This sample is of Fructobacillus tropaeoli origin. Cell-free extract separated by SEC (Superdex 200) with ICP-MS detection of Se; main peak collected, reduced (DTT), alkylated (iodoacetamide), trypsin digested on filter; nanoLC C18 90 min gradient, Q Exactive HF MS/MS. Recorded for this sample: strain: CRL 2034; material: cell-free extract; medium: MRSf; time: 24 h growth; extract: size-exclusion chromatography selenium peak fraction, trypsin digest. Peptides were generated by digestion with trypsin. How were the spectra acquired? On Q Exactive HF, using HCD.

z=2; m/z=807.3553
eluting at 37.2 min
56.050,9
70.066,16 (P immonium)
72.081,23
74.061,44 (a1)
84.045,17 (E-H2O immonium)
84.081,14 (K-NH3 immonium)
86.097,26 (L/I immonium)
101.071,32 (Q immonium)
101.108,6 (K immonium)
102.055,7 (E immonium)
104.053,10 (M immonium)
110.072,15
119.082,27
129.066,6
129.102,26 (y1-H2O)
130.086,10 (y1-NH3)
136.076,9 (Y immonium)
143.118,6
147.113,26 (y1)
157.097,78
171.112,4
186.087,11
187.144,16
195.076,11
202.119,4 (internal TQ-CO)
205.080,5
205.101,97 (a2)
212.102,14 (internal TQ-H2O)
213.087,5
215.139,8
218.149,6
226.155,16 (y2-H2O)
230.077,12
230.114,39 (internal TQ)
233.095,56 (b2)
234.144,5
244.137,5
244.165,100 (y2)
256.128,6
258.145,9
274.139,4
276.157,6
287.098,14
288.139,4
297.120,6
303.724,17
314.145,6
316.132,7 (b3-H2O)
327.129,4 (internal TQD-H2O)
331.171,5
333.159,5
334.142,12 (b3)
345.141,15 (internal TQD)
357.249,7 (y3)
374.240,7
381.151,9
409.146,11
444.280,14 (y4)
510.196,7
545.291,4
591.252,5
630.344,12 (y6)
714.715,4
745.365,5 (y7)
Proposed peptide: TMTQDEYDGESLPK
Match confidence: 0.99
PTMs: none; Monoisotopic mass: 1612.6927 Da; Precursor error: +2.1 ppm; Measured neutral mass: 1612.696 Da; Peptide ends: one end was not made by the enzyme